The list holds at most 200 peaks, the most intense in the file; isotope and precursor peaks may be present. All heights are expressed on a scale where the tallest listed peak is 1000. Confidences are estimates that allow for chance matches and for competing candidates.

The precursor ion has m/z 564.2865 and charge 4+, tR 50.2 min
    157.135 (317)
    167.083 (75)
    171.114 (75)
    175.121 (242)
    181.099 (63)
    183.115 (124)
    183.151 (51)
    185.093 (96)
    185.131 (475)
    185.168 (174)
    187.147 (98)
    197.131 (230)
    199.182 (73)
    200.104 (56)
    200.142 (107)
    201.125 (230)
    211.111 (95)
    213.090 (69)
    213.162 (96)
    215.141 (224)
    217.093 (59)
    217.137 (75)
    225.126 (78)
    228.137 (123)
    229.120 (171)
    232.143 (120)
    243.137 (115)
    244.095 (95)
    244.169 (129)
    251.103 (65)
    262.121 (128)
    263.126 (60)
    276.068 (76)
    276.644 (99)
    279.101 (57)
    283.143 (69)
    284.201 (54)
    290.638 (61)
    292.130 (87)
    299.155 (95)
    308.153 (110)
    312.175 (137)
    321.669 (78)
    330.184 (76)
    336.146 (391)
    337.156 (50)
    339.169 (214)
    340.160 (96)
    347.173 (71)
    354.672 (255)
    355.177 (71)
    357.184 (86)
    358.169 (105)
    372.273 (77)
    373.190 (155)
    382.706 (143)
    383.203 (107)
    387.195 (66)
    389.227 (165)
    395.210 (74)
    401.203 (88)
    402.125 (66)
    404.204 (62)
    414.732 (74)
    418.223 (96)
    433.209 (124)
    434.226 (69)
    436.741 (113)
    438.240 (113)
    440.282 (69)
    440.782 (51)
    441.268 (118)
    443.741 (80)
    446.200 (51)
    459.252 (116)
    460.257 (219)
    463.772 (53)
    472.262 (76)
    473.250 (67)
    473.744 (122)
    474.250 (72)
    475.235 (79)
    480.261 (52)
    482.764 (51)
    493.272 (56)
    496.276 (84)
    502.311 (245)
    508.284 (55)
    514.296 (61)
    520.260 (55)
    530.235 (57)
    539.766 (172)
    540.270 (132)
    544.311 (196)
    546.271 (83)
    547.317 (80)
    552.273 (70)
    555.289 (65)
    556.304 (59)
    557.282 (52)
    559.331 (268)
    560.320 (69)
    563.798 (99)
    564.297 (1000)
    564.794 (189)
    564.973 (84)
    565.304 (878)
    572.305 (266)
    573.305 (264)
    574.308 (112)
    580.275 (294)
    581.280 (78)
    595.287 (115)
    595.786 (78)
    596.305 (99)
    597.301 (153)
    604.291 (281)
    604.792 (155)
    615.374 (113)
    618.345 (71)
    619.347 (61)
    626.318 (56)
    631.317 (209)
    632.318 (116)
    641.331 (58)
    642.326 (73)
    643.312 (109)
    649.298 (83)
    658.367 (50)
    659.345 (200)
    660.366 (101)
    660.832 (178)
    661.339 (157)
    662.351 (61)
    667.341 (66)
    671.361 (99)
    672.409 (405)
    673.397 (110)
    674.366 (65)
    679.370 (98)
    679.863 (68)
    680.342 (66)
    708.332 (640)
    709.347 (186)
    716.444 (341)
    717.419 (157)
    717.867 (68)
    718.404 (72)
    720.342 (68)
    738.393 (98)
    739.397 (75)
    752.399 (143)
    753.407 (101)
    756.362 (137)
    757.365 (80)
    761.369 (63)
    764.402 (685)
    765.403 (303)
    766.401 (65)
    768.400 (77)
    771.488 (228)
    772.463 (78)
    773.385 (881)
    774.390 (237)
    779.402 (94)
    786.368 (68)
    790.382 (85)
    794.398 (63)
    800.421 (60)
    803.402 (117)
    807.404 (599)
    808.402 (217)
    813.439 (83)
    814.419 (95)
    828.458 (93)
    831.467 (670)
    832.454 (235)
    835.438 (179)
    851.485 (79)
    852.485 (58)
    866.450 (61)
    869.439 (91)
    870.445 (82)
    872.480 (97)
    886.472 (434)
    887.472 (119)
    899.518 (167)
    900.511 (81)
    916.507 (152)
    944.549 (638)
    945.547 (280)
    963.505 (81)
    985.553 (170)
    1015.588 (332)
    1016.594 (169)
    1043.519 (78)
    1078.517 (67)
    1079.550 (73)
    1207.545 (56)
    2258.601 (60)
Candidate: ELDYQATLLEDQAPAHFHR [almost certain]
Theoretical neutral mass: 2253.0814 Da
Precursor mass error: +15.7 ppm
Matched intensity: 16%
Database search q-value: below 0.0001
Protein match: Microtubule-actin cross-linking factor 1, isoforms 6/7 (MACF1, O94854)
Residues: 723-741
Organism: Homo sapiens
Observed mass: 2253.117 Da
Residues the ladder does not order: E1-L2, Y4-Q5, A6-L8
Peak identities:
  175.121 y1
  312.175 y2
  459.252 y3
  596.305 y4
  667.341 y5
  764.402 y6
  382.706 y6²⁺
  835.438 y7
  418.223 y7²⁺
  963.505 y8
  1078.517 y9
  539.766 y9²⁺
  604.291 y10²⁺
  660.832 y11²⁺
  803.402 y14²⁺
  243.137 b2
  358.169 b3
  649.298 b5
  473.744 y8-NH3²⁺
  595.287 y10-H2O²⁺
  794.398 y14-H2O²⁺
  225.126 b2-H2O
  340.160 b3-H2O
  215.141 a2
  474.250 y8-NH3²⁺ M+1
  540.270 y9²⁺ M+1
  595.786 y10-H2O²⁺ M+1
  604.792 y10²⁺ M+1
  661.339 y11²⁺ M+1
  765.403 y6 M+1
  766.401 y6 M+2

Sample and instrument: The biological material was derived from Homo sapiens. Recorded for this sample: strain: HK-2; material: cells. Proteins were subjected to digestion with trypsin. Spectra were recorded on Q Exactive using HCD fragmentation.